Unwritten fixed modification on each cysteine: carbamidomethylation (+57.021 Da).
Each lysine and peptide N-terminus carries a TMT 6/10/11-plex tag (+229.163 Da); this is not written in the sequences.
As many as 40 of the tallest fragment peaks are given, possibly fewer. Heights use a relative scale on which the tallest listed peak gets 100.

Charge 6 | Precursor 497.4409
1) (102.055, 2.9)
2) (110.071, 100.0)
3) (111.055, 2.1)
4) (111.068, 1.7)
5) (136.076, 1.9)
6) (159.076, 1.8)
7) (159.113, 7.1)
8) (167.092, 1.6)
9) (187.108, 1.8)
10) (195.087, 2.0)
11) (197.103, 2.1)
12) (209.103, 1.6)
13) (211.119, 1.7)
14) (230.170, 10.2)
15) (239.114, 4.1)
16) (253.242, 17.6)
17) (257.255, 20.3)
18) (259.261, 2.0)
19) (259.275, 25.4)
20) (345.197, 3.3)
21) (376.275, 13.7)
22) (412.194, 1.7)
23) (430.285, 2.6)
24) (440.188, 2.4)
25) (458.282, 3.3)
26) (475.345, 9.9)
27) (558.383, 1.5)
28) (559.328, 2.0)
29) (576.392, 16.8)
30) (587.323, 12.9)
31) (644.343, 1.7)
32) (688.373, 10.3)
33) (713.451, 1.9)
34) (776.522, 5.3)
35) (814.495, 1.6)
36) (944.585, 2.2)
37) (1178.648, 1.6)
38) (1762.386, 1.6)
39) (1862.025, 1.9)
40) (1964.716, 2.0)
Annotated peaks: 110.071 is immonium H | 576.392 is y(3) | 376.275 is y(1) | 230.170 is cleaved tag | 475.345 is y(2) | 159.113 is internal-SV-CO | 239.114 is internal-TH | 458.282 is y(6) 2+ | 102.055 is immonium E | 944.585 is b(4) | 195.087 is internal-HG | 713.451 is y(4) | 159.076 is internal-GT | 187.108 is internal-SV | 211.119 is internal-TH-CO | 209.103 is internal-HA | 167.092 is internal-HG-CO | 814.495 is y(5) | 558.383 is y(3)-H2O
Sequences that fit:
#1 KDIETHGGTSHASVEGTTHTVK (90%)
Chemical formula: C119[13C]12H214N33[15N]3O42; Calculated mass: 2978.6030 Da; Mass error: -0.4 ppm; Residues the ladder does not order: K1-E4, T5-G16

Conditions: Sample: Mytilus galloprovincialis. The sample: run type: fraction series; material: gills; mixed conditions: control, solvent control (acetone) and TDCPP 10 µg/L at 7 and 28 days; extract: high pH reversed-phase peptide fraction; fraction: fraction 7. Protease used: trypsin. The spectra were recorded on LTQ Orbitrap Elite.